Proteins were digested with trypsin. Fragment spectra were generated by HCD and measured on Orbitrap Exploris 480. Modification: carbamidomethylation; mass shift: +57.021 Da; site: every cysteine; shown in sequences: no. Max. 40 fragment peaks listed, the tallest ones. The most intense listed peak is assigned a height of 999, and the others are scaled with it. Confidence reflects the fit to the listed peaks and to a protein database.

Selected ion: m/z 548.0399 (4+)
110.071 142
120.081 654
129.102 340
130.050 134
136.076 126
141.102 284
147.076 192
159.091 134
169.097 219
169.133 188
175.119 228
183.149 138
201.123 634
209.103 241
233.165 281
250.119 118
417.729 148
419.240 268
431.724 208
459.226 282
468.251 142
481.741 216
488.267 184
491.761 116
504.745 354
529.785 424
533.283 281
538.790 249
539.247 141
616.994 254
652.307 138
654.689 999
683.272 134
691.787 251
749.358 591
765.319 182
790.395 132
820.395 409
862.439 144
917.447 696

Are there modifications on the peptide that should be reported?
No, none to report.

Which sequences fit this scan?
AHAKEDPLLTPVPASENPFR
Match confidence: 99%

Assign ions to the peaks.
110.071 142 Imm-H
120.081 654 Imm-F
129.102 340 n/a
130.050 134 n/a
136.076 126 n/a
141.102 284 PA-CO internal
147.076 192 n/a
159.091 134 n/a
169.097 219 PA internal
169.133 188 n/a
175.119 228 y1
183.149 138 n/a
201.123 634 n/a
209.103 241 b2
233.165 281 n/a
250.119 118 n/a
417.729 148 n/a
419.240 268 y3
431.724 208 b8 2+
459.226 282 y8 2+
468.251 142 n/a
481.741 216 n/a
488.267 184 b9 2+
491.761 116 n/a
504.745 354 n/a
529.785 424 b10-H2O 2+
533.283 281 y4
538.790 249 b10 2+
539.247 141 n/a
616.994 254 n/a
652.307 138 b6
654.689 999 n/a
683.272 134 n/a
691.787 251 n/a
749.358 591 b7
765.319 182 n/a
790.395 132 n/a
820.395 409 y7
862.439 144 b8
917.447 696 y8

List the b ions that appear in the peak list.
b2, b6, b7, b8, b9 and b10.